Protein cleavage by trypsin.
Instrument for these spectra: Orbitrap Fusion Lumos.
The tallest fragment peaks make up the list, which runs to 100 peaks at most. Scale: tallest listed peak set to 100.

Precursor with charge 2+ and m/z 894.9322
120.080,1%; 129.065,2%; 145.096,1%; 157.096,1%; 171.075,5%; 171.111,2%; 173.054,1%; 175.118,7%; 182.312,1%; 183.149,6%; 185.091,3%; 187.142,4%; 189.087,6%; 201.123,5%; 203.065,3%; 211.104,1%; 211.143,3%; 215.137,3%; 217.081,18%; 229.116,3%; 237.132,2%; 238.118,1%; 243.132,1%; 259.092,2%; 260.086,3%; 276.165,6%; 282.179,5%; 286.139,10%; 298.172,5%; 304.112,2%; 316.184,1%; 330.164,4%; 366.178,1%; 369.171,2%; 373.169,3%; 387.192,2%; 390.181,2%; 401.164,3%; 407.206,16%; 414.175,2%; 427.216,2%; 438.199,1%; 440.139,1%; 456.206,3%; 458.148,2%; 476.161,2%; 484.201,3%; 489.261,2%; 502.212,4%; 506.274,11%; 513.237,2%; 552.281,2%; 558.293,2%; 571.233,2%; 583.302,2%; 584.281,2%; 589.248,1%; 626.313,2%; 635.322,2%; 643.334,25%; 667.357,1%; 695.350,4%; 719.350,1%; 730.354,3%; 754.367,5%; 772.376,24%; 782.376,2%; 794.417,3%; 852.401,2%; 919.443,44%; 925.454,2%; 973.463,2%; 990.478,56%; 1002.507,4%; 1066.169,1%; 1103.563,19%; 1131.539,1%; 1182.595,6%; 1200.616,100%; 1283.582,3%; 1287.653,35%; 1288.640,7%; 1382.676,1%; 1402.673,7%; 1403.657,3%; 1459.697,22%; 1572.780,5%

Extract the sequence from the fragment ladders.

The precursor, m/z 894.9322 with charge state 2+, has neutral mass 1787.850 Da.

The y-ion series, read from the C-terminus, with a start of 19.018 (water plus a proton):
y1 175.118: +156.100 = R
y2 276.165: +101.047 = T
y3 407.206: +131.041 = M
y4 506.274: +99.068 = V
y5 643.334: +137.060 = H
y6 772.376: +129.042 = E
y7 919.443: +147.067 = F
y8 990.478: +71.035 = A
y9 1103.563: +113.085 = L/I
y10 1200.616: +97.053 = P
y11 1287.653: +87.037 = S
y12 1402.673: +115.020 = D
y13 1459.697: +57.024 = G
y14 1572.780: +113.083 = L/I
Last y -> MH+ (whole peptide): 216.08 = perhaps D + T, or E + S (order unknown)

From the N-terminus, the b series, with one proton (1.007) as its origin:
b2 217.081: +216.074 = perhaps D + T, or E + S (order unknown)
b3 330.164: +113.083 = L/I
b5 502.212: +172.048 = perhaps D + G (order unknown)
b6 589.248: +87.036 = S
b? 1283.582: +694.334 = unidentified residues

These singly charged ions give only part of the sequence: <gap 216.074>LGDSPLAFEHVMTR. I and L are not distinguished.

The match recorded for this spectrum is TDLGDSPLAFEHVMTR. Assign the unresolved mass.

216.074 Da is TD, whose residues add up to 216.075.
The peptide's calculated mass is 1787.851 Da.

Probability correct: 99%
Annotation:
120.08 imm F
157.10 SP-28 internal
171.11 LG internal
173.05 GD internal
175.12 y1
183.15 PL-28 internal
185.09 SP internal
189.09 a2
201.12 DL-28 internal
203.07 DS internal
211.14 PL internal
217.08 b2
229.12 DL internal
237.13 HV internal
260.09 GDS internal
276.17 y2
282.18 PLA internal
286.14 DLG internal
330.16 b3
366.18 EHV internal
369.17 b4-18
373.17 LGDS internal
390.18 y3-17
401.16 DLGD internal
407.21 y3
414.18 FEH internal
484.20 b5-18
502.21 b5
506.27 y4
552.28 y9(2+)
558.29 PLAFE internal
571.23 b6-18
589.25 b6
626.31 y5-17
635.32 y11-18(2+)
643.33 y5
695.35 PLAFEH internal
730.35 y13(2+)
754.37 y6-18
772.38 y6
852.40 b9-18
919.44 y7
973.46 y8-17
990.48 y8
1103.56 y9
1182.60 y10-18
1200.62 y10
1283.58 b12
1287.65 y11
1402.67 y12
1459.70 y13
1572.78 y14